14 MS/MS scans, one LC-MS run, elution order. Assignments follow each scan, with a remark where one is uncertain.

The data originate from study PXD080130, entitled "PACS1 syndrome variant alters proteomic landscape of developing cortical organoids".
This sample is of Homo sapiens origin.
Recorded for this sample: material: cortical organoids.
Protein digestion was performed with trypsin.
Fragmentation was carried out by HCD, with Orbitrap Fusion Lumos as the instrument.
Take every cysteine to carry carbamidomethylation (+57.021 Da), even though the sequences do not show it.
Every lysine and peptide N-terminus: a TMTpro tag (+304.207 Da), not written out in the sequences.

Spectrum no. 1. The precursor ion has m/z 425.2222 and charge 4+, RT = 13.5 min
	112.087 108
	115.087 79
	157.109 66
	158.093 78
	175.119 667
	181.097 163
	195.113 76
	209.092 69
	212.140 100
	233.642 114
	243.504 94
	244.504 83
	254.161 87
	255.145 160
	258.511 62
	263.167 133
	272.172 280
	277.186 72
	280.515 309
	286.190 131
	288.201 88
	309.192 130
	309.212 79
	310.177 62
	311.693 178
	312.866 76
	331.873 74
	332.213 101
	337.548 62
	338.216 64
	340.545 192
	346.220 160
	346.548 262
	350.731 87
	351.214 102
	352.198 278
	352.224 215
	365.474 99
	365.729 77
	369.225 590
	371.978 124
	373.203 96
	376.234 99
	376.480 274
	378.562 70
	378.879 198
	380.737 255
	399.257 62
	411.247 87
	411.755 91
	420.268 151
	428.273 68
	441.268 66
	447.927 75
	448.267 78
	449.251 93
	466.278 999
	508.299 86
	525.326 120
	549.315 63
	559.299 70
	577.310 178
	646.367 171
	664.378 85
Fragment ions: nothing assigned
Proposed sequence: not identified

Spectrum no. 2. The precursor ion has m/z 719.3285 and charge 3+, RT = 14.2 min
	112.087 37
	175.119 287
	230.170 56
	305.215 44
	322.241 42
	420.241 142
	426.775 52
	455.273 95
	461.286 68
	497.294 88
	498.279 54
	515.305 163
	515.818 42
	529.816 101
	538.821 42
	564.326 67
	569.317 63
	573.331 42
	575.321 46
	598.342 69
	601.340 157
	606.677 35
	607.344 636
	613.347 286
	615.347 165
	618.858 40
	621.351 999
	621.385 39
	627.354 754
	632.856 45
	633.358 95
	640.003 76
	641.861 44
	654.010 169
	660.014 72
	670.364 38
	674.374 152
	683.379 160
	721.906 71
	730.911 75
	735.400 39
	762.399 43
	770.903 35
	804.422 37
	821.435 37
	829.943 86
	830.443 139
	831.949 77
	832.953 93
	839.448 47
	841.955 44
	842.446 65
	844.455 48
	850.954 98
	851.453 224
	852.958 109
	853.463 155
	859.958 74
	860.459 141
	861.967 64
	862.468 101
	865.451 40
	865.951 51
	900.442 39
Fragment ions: nothing assigned
Proposed sequence: unknown

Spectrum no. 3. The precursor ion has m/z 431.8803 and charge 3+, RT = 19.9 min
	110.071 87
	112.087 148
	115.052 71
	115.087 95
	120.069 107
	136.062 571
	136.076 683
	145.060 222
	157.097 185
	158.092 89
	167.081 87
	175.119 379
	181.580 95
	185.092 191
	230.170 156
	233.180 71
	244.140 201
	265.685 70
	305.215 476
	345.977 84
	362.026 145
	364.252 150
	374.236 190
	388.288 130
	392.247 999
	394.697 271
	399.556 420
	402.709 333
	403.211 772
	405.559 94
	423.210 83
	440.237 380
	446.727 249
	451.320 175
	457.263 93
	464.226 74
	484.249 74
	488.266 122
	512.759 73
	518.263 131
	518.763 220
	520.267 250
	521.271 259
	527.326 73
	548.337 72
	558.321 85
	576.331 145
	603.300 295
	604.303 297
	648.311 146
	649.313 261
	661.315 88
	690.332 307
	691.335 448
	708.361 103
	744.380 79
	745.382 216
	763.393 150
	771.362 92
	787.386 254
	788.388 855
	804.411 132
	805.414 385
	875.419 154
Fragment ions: nothing assigned
Proposed sequence: unassigned

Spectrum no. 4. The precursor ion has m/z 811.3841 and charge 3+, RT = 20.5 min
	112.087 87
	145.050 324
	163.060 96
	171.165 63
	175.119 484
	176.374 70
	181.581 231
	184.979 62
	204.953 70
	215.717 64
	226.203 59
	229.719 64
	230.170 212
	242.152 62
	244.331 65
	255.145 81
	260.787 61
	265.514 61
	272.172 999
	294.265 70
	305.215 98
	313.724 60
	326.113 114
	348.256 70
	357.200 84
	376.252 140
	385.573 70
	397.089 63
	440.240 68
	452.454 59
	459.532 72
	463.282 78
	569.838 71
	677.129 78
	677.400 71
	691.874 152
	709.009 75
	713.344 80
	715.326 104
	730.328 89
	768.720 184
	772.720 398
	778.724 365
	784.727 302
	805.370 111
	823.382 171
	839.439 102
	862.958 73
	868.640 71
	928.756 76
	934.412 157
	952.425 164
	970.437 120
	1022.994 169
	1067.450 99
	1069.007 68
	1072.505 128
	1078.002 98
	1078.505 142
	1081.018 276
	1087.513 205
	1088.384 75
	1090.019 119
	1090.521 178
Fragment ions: y(1) = 175.119, y(2) = 272.172, b(1) = 376.252, b(2) = 463.282, b(11)^2 = 952.425, y(2)-NH3 = 255.145, y(3)-H2O = 440.240, a(1) = 348.256, p-H3PO4^3 = 778.724, imm R-NH3 = 112.087, whole tag = 305.215
Proposed sequence: ASRCWRWWGWS[Phospho]AWPR, tentative; AS[Phospho]RCWRWWGWSAWPR, speculative
Positional isomers that this scan does not fully resolve.

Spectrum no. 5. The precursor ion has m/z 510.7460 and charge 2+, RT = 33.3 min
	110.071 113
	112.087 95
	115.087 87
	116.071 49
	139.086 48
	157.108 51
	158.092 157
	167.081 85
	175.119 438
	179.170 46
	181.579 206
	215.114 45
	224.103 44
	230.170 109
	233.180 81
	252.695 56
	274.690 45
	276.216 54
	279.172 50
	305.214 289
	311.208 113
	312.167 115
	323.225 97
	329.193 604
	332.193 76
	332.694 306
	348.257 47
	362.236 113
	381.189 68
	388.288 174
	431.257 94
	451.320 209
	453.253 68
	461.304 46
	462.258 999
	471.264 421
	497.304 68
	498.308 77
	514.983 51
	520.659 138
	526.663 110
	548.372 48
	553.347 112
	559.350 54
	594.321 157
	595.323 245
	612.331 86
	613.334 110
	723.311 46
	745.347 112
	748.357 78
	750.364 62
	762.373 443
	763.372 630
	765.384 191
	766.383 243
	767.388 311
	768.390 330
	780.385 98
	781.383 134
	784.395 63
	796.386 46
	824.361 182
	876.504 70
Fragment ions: nothing assigned
Proposed sequence: unassigned

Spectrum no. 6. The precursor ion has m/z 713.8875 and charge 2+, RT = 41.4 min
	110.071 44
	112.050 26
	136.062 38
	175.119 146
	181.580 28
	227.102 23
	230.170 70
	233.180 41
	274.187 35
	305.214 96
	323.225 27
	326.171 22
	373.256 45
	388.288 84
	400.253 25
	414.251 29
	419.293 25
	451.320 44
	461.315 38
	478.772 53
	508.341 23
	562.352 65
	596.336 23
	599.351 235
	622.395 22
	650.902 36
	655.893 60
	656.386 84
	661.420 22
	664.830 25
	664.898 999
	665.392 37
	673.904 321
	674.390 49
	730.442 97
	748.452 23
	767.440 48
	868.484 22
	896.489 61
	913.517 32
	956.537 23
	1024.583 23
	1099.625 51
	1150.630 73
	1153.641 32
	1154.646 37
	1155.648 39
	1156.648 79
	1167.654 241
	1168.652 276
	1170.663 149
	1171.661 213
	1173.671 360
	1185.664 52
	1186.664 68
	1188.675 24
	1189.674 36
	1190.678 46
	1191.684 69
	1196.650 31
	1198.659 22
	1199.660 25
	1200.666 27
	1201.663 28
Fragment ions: nothing assigned
Proposed sequence: unassigned

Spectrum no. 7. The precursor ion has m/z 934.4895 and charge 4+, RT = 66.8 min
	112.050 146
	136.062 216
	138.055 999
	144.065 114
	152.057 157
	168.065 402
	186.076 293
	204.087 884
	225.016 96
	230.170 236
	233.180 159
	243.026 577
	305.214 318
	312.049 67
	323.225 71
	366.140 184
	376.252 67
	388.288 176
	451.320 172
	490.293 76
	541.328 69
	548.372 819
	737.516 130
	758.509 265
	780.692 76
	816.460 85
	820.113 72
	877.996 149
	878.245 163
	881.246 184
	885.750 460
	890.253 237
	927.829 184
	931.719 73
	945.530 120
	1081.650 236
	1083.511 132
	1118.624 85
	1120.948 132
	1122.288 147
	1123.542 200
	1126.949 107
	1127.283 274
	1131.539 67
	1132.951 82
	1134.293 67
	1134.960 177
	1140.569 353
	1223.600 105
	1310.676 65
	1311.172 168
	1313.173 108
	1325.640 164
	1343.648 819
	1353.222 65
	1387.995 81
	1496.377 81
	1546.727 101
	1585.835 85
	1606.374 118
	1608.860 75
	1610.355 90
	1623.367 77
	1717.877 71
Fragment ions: nothing assigned
Proposed sequence: no confident match

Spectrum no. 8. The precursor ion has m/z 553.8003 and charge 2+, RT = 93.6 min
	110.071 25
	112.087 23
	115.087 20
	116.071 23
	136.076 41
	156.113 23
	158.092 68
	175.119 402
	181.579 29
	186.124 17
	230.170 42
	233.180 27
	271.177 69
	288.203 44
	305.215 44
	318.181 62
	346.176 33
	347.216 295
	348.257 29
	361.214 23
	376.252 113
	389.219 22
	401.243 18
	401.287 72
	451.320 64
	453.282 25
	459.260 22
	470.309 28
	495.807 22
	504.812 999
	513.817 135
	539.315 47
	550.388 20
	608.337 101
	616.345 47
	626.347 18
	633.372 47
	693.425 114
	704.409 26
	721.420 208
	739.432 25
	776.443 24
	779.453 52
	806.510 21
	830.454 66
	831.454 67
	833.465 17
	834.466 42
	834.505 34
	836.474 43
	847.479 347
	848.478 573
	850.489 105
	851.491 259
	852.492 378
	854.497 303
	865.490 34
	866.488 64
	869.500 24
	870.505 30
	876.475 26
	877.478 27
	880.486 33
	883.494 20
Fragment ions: nothing assigned
Proposed sequence: none found

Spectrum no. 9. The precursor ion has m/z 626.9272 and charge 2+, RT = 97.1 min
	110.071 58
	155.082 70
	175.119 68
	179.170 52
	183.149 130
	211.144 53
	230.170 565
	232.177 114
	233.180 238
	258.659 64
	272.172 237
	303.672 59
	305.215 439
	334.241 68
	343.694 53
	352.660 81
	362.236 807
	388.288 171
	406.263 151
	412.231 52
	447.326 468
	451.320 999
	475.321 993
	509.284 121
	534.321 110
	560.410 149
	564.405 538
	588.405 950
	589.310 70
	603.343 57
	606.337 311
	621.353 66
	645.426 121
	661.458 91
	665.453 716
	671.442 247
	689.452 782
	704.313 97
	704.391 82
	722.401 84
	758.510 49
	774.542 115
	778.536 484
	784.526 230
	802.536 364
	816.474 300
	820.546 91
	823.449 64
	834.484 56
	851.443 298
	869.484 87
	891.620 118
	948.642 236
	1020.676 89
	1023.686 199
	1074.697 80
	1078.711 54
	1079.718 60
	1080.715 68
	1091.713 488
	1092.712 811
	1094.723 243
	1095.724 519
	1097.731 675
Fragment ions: nothing assigned
Proposed sequence: unknown

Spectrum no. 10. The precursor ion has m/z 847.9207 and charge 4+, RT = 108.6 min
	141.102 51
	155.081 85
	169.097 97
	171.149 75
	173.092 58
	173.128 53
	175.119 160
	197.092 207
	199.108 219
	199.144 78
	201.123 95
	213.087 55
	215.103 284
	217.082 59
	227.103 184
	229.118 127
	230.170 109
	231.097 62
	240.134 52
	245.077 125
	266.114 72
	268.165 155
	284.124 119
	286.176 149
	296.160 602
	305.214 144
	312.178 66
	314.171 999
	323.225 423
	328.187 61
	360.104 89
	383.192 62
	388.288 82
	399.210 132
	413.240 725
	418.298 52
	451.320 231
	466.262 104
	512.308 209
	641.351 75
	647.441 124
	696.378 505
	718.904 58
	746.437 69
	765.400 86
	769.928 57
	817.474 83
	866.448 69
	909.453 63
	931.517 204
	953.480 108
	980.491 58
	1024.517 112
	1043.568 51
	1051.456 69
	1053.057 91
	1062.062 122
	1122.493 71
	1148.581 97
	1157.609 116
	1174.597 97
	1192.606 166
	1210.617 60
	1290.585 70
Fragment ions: nothing assigned
Proposed sequence: not identified

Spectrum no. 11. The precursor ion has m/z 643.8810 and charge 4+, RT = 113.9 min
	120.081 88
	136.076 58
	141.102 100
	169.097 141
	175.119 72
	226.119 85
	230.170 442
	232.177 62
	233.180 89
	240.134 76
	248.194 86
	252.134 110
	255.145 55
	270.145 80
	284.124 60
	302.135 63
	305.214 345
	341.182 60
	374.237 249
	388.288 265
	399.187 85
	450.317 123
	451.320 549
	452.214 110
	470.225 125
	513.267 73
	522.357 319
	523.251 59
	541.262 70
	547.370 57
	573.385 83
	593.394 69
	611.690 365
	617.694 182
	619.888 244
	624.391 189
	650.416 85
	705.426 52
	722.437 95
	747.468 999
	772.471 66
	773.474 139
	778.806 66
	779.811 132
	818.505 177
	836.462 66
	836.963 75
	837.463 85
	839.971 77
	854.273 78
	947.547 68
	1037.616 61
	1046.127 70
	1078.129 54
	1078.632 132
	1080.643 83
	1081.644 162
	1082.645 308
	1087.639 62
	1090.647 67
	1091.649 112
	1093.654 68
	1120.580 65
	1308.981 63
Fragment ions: nothing assigned
Proposed sequence: none found

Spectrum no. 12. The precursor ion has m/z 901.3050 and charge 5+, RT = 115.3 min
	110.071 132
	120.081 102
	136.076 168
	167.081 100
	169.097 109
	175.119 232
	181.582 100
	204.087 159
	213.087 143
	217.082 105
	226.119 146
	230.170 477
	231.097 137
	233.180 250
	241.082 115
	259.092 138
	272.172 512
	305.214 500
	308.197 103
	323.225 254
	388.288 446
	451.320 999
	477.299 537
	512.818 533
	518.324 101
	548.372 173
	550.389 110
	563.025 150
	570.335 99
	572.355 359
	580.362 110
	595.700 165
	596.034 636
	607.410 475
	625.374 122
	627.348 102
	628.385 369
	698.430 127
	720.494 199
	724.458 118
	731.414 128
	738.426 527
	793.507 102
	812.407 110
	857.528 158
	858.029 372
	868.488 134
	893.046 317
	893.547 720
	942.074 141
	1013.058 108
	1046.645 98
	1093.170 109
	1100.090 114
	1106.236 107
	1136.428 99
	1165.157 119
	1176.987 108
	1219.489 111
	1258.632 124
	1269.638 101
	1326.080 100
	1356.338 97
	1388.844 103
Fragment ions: nothing assigned
Proposed sequence: no confident match

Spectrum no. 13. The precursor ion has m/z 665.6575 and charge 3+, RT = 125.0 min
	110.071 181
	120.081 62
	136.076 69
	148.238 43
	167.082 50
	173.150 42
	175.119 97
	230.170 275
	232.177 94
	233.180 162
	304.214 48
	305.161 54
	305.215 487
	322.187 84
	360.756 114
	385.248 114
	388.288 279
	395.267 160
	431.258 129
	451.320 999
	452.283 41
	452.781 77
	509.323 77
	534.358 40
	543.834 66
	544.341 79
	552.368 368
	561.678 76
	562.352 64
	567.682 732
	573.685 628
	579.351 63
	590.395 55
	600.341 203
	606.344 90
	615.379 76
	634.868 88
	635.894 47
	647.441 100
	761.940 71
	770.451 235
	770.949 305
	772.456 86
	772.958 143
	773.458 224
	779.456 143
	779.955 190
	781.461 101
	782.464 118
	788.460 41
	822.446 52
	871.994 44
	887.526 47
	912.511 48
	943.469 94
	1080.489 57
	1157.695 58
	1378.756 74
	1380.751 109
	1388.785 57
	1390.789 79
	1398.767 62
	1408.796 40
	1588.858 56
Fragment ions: nothing assigned
Proposed sequence: unassigned

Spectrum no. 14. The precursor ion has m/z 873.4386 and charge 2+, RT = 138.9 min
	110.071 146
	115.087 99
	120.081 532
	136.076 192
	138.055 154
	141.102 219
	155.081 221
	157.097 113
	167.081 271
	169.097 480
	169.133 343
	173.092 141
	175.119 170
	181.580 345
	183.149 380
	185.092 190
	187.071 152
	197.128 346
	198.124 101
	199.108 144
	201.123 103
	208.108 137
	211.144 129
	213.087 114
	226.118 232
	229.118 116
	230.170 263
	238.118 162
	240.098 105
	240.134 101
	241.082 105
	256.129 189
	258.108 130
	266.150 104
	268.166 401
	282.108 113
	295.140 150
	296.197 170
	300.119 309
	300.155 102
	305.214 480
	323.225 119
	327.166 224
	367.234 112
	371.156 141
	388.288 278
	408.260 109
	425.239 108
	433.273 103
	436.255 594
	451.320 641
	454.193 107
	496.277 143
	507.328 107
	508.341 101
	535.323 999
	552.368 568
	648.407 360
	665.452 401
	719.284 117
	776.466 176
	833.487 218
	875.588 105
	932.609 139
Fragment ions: nothing assigned
Proposed sequence: no reliable match